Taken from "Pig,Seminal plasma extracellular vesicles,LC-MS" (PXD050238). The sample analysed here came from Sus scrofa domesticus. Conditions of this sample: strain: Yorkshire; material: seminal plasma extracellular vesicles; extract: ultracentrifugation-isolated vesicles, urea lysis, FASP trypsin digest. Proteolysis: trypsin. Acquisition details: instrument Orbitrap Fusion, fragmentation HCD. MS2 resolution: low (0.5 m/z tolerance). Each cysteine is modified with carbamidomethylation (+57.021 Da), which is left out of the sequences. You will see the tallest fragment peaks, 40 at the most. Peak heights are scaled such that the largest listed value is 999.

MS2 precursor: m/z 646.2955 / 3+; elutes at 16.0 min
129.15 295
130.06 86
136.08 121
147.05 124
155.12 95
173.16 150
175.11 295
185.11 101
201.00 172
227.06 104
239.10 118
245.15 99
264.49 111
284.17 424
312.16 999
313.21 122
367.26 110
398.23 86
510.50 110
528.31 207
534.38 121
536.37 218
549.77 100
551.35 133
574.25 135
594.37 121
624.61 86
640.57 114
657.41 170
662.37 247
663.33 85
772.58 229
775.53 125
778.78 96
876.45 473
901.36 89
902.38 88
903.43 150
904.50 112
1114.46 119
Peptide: EALTHQLENEDETDHR [0.99]
Mods: none; Chemical formula: C78H121N25O33; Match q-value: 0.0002; Neutral mass: 1935.865 Da; Residues whose order the peaks leave open: E1-A2, L3-N9, T13-D14
Peak assignments:
129.15 295 ?
130.06 86 ?
136.08 121 ?
147.05 124 ?
155.12 95 ?
173.16 150 a2
175.11 295 y1
185.11 101 ?
201.00 172 b2
227.06 104 ?
239.10 118 ?
245.15 99 ?
264.49 111 ?
284.17 424 ?
312.16 999 y2
313.21 122 ?
367.26 110 ?
398.23 86 ?
510.50 110 ?
528.31 207 y4
534.38 121 b5-H2O
536.37 218 ?
549.77 100 ?
551.35 133 ?
574.25 135 ?
594.37 121 ?
624.61 86 ?
640.57 114 ?
657.41 170 y5
662.37 247 b6-H2O
663.33 85 ?
772.58 229 y6
775.53 125 b7-H2O
778.78 96 ?
876.45 473 ?
901.36 89 y7
902.38 88 ?
903.43 150 ?
904.50 112 ?
1114.46 119 ?